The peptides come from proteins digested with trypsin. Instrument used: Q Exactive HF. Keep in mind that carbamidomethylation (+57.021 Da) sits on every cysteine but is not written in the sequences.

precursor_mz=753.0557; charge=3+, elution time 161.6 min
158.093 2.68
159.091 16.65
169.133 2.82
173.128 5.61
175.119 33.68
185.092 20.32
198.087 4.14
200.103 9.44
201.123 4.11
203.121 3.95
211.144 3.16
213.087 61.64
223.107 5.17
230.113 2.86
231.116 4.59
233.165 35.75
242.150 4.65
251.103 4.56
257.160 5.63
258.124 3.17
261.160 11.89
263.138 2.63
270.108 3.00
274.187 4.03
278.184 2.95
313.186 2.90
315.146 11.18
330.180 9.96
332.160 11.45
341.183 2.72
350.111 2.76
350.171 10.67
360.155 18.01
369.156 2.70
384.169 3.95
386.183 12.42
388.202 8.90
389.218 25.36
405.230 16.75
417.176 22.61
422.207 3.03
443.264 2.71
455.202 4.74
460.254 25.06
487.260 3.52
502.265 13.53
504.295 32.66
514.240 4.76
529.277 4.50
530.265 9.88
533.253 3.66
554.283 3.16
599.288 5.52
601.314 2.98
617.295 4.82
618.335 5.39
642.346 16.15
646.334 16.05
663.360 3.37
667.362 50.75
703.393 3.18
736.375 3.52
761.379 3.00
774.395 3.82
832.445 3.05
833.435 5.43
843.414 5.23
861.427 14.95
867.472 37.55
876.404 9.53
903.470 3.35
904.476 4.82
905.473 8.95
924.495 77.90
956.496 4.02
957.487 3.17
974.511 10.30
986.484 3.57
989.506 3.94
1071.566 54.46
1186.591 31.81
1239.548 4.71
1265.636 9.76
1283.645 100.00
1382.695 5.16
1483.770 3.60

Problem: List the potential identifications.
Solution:
1. FIQAWQSLPDFGISYVMVR (0.99)

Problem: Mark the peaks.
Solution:
y1	175.119
y2	274.187
y3	405.230
y3 2+	203.121
y4	504.295
y5	667.362
y7	867.472
y8	924.495
y11	1283.645
y13	1483.770
b2	261.160
b3	389.218
b4	460.254
b5	646.334
b6	774.395
b7	861.427
b8	974.511
b9	1071.566
b10	1186.591
y1-NH3	158.093
y2-NH3	257.160
y3-NH3	388.202
y6-H2O	736.375
y11-H2O	1265.636
b7-H2O	843.414
b8-H2O	956.496
b8-NH3	957.487
a2	233.165
a7	833.435
int SL-CO	173.128
int PD-CO	185.092
int QA	200.103
int SL	201.123
int LP	211.144
int PD	213.087
int SY-CO	223.107
int VM	231.116
int IQ	242.150
int SY	251.103
int AW	258.124
int YV	263.138
int IQA	313.186
int WQ	315.146
int SYV-H2O	332.160
int SYV	350.171
int PDF	360.155
int QAW	386.183
int PDFG	417.176
int QAWQ	514.240
int PDFGI	530.265
int PDFGIS	617.295
immonium W	159.091

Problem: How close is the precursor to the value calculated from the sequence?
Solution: Calculation gives m/z 753.0540, hence an error of +2.3 ppm.

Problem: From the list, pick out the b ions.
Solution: b2, b3, b4, b5, b6, b7, b8, b9 and b10.